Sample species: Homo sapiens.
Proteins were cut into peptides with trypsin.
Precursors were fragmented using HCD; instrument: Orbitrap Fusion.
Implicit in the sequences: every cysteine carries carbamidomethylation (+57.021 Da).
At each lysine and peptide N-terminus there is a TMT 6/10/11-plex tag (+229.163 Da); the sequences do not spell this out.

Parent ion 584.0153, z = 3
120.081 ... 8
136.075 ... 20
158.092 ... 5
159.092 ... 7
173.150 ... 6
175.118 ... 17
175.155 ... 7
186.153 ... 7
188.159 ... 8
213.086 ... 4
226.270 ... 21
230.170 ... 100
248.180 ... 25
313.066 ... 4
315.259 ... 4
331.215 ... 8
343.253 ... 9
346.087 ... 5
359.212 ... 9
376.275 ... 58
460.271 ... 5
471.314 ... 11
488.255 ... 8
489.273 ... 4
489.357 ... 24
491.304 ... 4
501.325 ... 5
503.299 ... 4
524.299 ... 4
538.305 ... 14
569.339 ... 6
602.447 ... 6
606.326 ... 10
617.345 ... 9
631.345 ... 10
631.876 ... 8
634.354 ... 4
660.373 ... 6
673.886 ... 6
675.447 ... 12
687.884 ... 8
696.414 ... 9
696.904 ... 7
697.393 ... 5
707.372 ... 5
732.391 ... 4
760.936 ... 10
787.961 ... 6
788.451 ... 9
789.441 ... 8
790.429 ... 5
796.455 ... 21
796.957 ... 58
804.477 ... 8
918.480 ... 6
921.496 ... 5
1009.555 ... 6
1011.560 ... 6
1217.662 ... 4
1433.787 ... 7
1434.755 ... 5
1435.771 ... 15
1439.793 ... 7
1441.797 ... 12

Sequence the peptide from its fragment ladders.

At charge 3+, a precursor m/z of 584.0153 gives a neutral mass of 1749.024 Da.

The y series goes from the C-terminus, and its starting value is water plus a proton (19.018):
y1 376.275: +357.257 = K(+229.16)
y2 489.357: +113.082 = L/I
y3 675.447: +186.090 = W
y4 804.477: +129.030 = E
Step from the final y ion to the whole peptide (MH+): 945.55 = an unread stretch

From the N-terminus, the b series, with one proton (1.007) as its origin:
b1 359.212: +358.205 = E with the terminal +229.16
b2 488.255: +129.043 = E

Joining the ladders at b 488.255 and y 804.477: 458.31 = a gap that fits K(+229.16) + T (order open)

What the steps support is EE[gap 458.31]EWLK; they leave the rest open. Any L could be I.

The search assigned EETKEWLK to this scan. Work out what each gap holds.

TK(+229.16) weighs 458.306, for the gap of 458.31.
The peptide's calculated mass is 1749.028 Da.

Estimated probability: 99%
Fragment ions: imm(W) = 159.092, tag ion = 230.170, a1 = 331.215, b1 = 359.212, y1 = 376.275, b2 = 488.255, y2 = 489.357, b5++ = 538.305, b6++ = 631.345, y3 = 675.447, b7++ = 687.884, y7++ = 696.414, y4 = 804.477